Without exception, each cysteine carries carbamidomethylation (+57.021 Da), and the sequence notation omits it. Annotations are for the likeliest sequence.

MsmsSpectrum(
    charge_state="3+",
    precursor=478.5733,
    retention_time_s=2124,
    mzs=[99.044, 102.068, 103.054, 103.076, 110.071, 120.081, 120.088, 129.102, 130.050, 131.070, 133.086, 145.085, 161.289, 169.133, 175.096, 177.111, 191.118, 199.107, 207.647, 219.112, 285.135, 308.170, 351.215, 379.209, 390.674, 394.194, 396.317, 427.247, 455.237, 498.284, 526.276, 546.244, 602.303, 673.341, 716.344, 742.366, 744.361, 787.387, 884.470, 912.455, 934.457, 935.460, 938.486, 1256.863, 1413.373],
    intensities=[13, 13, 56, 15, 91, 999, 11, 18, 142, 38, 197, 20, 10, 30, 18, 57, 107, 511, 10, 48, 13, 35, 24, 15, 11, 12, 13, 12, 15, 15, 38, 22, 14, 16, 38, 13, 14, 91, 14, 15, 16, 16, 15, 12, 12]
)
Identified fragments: 110.071 imm. H; 120.081 imm. F; 129.102 y1-H2O; 219.112 b4-H2O^2+; 308.170 b3; 455.237 b4; 546.244 int. HFFN; 602.303 b5; 716.344 b6; 884.470 a8; 912.455 b8
First choice: GLHFFNPVPM(ox)MK
Certainty: outside chance
Next best: GLHFFNPVPMM(ox)K (outside chance)
Precursor neutral mass: 1432.698 Da

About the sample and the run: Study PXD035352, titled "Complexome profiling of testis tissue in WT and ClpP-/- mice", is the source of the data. This sample is of Mus musculus origin. Experimental condition: run type: fraction series; material: testis mitochondria; genotype: ClpP knockout; extract: digitonin-solubilised mitochondrial complexes, blue native gel slice. Enzyme used for proteolysis: trypsin. Instrument: Q Exactive, HCD.